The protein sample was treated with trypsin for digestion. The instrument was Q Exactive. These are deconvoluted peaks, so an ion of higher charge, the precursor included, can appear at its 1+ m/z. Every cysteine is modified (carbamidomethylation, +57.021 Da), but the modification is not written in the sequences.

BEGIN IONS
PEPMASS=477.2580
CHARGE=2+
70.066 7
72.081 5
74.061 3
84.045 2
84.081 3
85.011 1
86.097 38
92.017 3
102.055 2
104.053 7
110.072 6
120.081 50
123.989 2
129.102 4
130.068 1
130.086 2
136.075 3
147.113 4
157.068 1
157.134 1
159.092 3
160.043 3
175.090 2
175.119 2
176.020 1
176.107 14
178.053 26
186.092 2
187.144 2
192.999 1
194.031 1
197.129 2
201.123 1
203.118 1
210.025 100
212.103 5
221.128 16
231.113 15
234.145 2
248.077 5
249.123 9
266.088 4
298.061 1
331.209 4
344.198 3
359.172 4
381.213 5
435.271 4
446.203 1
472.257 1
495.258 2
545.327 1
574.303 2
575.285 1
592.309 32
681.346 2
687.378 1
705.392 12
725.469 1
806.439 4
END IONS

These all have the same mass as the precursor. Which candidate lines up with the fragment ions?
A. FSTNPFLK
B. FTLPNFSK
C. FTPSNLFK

The answer is B. Matched fragment ions of the b and y series: 2 for A, 8 for B and 4 for C.

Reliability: 99%
Annotation: imm(P) = 70.066 | imm(T) = 74.061 | imm(K-NH3) = 84.081 | imm(L/I) = 86.097 | imm(F) = 120.081 | y1-H2O+ = 129.102 | y1-NH3+ = 130.086 | y1+ = 147.113 | internal PN = 212.103 | a2+ = 221.128 | b2-H2O+ = 231.113 | y2+ = 234.145 | b2+ = 249.123 | b3-H2O+ = 344.198 | internal PNF = 359.172 | y3+ = 381.213 | internal PNFS = 446.203 | internal LPNF = 472.257 | y4+ = 495.258 | y5-H2O+ = 574.303 | y5-NH3+ = 575.285 | y5+ = 592.309 | y6-H2O+ = 687.378 | y6+ = 705.392 | y7+ = 806.439